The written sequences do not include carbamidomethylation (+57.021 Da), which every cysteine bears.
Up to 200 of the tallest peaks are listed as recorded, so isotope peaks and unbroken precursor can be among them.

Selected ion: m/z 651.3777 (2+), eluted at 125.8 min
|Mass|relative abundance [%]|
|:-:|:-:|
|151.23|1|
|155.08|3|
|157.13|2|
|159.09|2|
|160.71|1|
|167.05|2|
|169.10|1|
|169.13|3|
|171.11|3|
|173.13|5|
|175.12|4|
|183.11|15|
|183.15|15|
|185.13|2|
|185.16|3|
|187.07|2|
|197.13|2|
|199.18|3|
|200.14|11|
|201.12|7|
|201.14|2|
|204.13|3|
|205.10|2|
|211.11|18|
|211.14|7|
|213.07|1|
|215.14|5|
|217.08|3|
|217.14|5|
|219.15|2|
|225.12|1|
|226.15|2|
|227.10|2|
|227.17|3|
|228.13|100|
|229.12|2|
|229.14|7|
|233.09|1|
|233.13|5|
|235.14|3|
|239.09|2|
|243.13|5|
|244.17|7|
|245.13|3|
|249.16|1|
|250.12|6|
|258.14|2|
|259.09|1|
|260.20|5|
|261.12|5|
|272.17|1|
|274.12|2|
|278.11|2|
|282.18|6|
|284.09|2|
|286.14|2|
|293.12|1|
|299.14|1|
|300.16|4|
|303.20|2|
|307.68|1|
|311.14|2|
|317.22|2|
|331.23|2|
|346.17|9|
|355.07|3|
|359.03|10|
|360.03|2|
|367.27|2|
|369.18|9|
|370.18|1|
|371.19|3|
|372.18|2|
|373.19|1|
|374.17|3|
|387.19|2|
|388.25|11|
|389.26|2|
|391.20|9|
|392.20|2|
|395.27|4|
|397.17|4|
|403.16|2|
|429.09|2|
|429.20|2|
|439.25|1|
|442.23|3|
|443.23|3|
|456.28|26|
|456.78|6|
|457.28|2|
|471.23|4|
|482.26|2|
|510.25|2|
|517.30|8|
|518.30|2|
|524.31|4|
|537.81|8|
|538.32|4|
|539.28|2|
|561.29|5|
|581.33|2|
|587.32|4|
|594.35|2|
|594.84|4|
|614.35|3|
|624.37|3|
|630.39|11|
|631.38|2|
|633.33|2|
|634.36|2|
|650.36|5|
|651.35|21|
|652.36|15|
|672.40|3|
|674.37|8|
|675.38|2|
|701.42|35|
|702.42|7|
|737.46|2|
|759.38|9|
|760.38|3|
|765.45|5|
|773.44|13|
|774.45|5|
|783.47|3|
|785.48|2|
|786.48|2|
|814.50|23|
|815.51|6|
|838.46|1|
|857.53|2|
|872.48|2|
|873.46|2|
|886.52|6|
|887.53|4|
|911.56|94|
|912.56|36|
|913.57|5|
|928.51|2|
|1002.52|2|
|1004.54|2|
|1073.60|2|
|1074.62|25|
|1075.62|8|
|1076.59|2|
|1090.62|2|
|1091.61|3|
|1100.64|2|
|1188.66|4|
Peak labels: 260.20 y2, 331.23 y3, 388.25 y4, 517.30 y5, 630.39 y6, 701.42 y7, 814.50 y8, 911.56 y9, 456.28 y9(2+), 1074.62 y10, 537.81 y10(2+), 1188.66 y11, 228.13 b2, 391.20 b3, 211.11 b2-NH3, 374.17 b3-NH3, 200.14 a2, 157.13 IA-CO internal, 183.15 PI-CO internal, 185.13 IA internal, 187.07 EG internal, 211.14 PI internal, 215.14 LE-CO internal, 225.12 LE-H2O internal, 233.13 YP-CO internal, 243.13 LE internal, 250.12 NY-CO internal, 261.12 YP internal, 278.11 NY internal, 282.18 PIA internal, 300.16 LEG internal, 371.19 ALEG internal, 395.27 PIAL internal, 524.31 PIALE internal, 581.33 PIALEG internal, 229.14 b2+i, 392.20 b3+i, 456.78 y9(2+)+i, 457.28 y9(2+)+2i, 518.30 y5+i, 538.32 y10(2+)+i, 631.38 y6+i, 702.42 y7+i, 815.51 y8+i, 912.56 y9+i, 913.57 y9+2i, 1075.62 y10+i
Interpretation: LNYPIALEGALK
Est. probability: 99%
Mods: none
Chemical formula: C61H100N14O17
Calculated mass: 1300.7391 Da
Organism: Aquifex aeolicus
Neutral mass: 1300.741 Da
Specificity: one end was not made by the enzyme

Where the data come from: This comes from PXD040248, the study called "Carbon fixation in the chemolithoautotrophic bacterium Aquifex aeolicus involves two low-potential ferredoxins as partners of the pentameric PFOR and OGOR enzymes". Species sampled: Aquifex aeolicus. Sample details: strain: VF5; material: cells; medium: SME mineral medium with thiosulfate under H2/CO2; time: late exponential phase; extract: total protein extract (5% SDS), S-Trap digestion. Proteolysis: trypsin. Instrument used: Q Exactive. Fragmentation used: HCD.